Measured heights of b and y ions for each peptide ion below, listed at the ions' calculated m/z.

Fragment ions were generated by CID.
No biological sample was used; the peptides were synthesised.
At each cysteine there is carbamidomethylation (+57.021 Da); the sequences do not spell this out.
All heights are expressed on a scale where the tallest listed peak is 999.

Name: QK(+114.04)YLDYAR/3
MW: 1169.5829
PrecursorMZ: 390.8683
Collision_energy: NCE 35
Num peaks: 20
175.119 60 y1
186.106 10 b2++
205.113 260 y3++
246.156 500 y2
262.627 270 y4++
267.637 40 b3++
319.169 130 y5++
324.179 370 b4++
381.693 260 b5++
400.701 40 y6++
409.219 909 y3
463.224 110 b6++
498.743 10 b7++
521.769 20 y7++
524.246 999 y4
534.267 50 b3
637.330 40 y5
647.351 60 b4
762.378 50 b5
800.394 10 y6

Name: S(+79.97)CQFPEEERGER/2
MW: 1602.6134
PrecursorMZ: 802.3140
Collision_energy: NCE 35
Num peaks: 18
328.036 10 b2
361.183 50 y3
388.188 10 y6++
456.095 40 b3
501.236 140 y8++
517.284 130 y4
574.770 310 y9++
603.163 50 b4
638.799 190 y10++
646.327 130 y5
715.258 10 b11++
718.815 999 y11++
775.369 90 y6
958.301 10 b7
1001.465 150 y8
1148.533 40 y9
1243.445 10 b9
1429.509 40 b11

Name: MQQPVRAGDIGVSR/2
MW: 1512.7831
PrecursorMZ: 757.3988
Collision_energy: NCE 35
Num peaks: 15
260.106 20 b2
388.165 20 b3
418.241 20 y4
531.325 889 y5
563.820 40 y11++
627.849 20 y12++
646.352 10 y6
703.373 40 y7
740.387 80 b6
774.410 50 y8
983.473 999 b9
1096.557 20 b10
1153.578 20 b11
1252.647 30 b12
1339.679 30 b13

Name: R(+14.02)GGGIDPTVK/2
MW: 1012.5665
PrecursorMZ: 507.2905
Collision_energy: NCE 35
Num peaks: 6
246.181 20 y2
280.158 10 y5++
444.282 769 y4
570.299 999 b6
768.400 40 b8
867.468 60 b9